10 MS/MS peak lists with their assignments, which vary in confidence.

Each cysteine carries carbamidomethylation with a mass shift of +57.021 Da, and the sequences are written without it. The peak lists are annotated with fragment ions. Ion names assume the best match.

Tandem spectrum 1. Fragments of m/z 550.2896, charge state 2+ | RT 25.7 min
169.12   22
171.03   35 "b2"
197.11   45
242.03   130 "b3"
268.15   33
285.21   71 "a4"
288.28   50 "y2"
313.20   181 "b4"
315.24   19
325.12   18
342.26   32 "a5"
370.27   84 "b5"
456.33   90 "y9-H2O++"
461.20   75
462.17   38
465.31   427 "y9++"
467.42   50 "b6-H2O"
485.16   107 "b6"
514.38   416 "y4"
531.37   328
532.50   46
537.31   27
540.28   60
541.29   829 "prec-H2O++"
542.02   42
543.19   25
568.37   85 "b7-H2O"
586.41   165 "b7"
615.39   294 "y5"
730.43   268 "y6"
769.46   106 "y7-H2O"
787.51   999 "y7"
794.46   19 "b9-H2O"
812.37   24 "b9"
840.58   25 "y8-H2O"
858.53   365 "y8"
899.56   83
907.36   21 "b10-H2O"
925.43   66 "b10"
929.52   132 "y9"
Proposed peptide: GLAAGDTPEIR (prob. 0.99)

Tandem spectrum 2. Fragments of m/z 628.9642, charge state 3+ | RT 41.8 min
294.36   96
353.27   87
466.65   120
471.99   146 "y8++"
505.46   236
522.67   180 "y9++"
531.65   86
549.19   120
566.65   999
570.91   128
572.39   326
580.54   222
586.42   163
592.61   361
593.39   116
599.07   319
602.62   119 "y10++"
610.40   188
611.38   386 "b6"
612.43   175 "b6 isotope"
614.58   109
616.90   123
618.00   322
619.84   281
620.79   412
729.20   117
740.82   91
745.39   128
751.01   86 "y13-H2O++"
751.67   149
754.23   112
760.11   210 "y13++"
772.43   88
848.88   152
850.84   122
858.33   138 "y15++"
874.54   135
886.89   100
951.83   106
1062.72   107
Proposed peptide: GLPVEDACTWNSPVDPK (prob. 0.90)

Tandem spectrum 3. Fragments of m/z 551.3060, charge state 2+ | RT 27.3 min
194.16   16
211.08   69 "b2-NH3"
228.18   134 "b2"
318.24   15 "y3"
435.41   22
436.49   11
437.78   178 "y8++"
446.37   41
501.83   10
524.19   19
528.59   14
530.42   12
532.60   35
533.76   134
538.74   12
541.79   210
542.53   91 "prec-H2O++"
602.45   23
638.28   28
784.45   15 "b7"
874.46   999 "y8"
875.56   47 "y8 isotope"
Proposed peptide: VQPAQFIGNK (prob. 0.90)

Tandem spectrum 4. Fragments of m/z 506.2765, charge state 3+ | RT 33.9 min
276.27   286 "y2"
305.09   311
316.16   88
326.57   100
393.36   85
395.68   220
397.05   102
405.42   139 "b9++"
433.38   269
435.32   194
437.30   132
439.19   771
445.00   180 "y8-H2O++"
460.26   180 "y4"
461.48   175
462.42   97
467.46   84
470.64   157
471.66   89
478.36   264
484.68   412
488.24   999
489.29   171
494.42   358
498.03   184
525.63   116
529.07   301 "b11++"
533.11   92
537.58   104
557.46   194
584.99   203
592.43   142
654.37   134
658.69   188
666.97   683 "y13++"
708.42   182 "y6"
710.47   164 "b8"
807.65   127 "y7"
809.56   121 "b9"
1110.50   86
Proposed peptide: LAPGGSQVVTM[+15.9949]ALTR (prob. 0.90)

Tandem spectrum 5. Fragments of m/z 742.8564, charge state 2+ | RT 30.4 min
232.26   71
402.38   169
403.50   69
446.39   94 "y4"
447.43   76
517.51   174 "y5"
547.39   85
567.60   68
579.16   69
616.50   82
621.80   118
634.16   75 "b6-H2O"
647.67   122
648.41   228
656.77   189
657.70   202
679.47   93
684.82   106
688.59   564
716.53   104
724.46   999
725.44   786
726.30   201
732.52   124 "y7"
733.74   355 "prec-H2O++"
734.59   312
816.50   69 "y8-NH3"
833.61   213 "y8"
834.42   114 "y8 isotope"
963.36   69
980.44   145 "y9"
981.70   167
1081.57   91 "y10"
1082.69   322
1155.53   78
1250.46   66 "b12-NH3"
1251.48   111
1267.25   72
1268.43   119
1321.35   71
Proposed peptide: ATACTFTNTADLAK (prob. 0.50) or ATACTFTNTADIAK (prob. 0.50)
Mass alone cannot separate the I and L versions.

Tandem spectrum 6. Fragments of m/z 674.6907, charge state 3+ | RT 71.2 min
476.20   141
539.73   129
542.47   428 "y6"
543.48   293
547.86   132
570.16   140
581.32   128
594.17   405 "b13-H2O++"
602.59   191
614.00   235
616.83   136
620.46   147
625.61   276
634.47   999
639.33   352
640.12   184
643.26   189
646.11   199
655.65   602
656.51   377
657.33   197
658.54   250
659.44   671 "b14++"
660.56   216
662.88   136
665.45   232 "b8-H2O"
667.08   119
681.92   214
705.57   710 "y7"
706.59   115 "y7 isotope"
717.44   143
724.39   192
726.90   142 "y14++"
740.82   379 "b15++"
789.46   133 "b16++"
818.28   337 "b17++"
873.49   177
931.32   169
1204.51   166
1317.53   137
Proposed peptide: ATGAVAVLYDATALYPGSGPK (prob. 0.60)

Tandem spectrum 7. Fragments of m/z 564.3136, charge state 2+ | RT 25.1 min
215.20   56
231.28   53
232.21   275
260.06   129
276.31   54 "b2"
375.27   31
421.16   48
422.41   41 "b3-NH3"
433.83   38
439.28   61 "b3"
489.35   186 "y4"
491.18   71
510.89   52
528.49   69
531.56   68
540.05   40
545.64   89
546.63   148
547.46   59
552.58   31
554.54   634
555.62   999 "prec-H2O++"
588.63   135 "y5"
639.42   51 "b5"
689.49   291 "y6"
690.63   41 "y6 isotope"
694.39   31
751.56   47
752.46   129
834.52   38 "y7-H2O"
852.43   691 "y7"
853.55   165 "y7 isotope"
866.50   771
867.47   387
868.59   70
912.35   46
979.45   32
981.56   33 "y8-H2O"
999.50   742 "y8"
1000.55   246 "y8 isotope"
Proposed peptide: KFYTVSNIR (prob. 0.99)

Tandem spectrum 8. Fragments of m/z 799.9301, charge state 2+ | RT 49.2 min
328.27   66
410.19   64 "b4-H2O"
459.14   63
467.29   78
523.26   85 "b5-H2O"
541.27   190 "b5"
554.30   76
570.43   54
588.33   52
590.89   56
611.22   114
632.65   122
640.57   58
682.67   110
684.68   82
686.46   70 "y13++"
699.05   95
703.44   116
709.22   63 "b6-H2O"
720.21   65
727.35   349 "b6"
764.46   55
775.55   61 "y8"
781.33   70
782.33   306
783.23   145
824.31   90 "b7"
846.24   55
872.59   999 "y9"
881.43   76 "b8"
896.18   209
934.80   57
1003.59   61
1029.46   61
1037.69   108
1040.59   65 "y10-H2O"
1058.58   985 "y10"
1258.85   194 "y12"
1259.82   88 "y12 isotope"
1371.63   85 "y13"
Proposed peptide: VQLSIWPGGLESNAK (prob. 0.90)

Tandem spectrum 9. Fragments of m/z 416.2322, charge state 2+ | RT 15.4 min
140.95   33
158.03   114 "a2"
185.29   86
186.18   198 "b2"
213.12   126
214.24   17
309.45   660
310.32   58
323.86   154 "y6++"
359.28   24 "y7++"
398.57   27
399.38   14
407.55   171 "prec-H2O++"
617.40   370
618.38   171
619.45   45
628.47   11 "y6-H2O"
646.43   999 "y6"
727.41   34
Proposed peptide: NAPTLTSK (prob. 0.90)

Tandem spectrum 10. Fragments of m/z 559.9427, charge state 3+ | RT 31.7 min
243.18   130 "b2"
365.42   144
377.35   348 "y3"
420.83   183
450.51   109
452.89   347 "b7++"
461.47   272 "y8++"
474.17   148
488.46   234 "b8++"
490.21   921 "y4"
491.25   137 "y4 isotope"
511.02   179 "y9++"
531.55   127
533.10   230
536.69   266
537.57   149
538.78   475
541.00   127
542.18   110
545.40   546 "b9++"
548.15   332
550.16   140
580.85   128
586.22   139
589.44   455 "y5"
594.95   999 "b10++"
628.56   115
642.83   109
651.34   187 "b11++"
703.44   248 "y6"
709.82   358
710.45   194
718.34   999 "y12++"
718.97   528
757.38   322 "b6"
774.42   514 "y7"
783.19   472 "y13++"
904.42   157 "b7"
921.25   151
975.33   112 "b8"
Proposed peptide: LEYHDVM[+15.9949]ANVITEK (prob. 0.99)

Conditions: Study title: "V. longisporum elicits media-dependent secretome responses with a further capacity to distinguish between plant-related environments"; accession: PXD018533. Species of origin: Verticillium longisporum. The study compares the secreted proteins (exoproteome) of the vascular plant pathogen Verticillium longisporum grown in different media, including non-plant media, pectin-rich simulated xylem medium and xylem sap extracted from Brassica napus. Pre-grown mycelium was shifted into each medium for four days, and supernatant proteins were analysed by gel-based label-free LC-MS/MS. Experimental condition: strain: Vl43; material: culture supernatant (exoproteome); medium: simulated xylem medium; time: 4 days in test medium after 4 days pre-culture. Digestion was done with trypsin. The fragmentation method was CID, and the measurements were made on LTQ Orbitrap Velos. Fragment tolerance: 0.5 m/z.